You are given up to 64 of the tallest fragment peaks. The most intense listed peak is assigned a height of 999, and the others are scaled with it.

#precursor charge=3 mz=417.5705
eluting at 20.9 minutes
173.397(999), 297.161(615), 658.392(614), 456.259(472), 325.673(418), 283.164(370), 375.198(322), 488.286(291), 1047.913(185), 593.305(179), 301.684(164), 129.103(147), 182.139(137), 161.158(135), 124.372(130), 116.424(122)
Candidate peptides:
* REIGHGLLAER: 99%
Molecular formula: C53H91N19O16 | Monoisotopic mass: 1249.6891 Da | Matched intensity: 55% | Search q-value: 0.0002 | Protein: Polyribonucleotide nucleotidyltransferase (pnp, A0A0D8FYI0) | Species: Ferrimicrobium acidiphilum | Measured neutral mass: 1249.690 Da
Peak identities:
  375.20 y3
  488.29 y4
  658.39 y6
  456.26 b4
  593.31 b5
  297.16 b5++
  325.67 b6++

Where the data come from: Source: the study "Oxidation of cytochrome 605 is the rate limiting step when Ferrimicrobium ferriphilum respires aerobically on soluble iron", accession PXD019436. Sample source (organism): Ferrimicrobium acidiphilum DSM 19497. Peptides were produced with trypsin as the protease. Fragmentation was carried out by HCD, with Orbitrap Fusion as the instrument.